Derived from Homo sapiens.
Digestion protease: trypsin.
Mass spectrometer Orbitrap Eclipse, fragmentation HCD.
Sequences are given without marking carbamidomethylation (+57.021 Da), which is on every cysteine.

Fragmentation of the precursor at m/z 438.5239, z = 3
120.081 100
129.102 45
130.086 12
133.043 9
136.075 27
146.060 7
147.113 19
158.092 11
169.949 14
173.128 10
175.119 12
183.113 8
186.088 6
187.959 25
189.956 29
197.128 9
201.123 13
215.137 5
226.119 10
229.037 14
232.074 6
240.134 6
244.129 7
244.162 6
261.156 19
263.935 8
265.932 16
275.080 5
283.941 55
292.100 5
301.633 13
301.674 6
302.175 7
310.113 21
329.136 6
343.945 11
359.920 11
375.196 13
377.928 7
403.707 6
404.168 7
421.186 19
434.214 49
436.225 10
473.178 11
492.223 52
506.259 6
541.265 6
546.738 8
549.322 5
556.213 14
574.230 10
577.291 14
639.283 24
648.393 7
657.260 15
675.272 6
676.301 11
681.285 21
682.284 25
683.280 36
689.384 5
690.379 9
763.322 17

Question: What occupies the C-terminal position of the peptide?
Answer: Lysine, symbol K.

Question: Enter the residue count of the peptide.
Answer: The peptide is 11 residues long.

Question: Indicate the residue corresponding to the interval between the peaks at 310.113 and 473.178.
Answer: Measured gap 163.065 versus residue mass 163.063: a match to tyrosine (Y).

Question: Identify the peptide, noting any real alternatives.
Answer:
* DGHYTTFACNK, probability 99%

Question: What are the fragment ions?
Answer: 120.081 immonium F | 129.102 y1-H2O | 130.086 y1-NH3 | 133.043 immonium C(cam) | 136.075 immonium Y | 147.113 y1 | 244.129 y2-NH3 | 261.156 y2 | 292.100 b3-H2O | 310.113 b3 | 329.136 b6-H2O^2 | 421.186 y3 | 473.178 b4 | 492.223 y4 | 556.213 b5-H2O | 574.230 b5 | 639.283 y5 | 657.260 b6-H2O | 675.272 b6

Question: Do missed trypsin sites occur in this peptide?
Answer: There are none.

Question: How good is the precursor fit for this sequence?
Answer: The error is -0.6 ppm, given a calculated m/z of 438.5242.

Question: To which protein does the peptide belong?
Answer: Ubiquitin carboxyl-terminal hydrolase 11 (USP11, P51784), residues 886 to 896.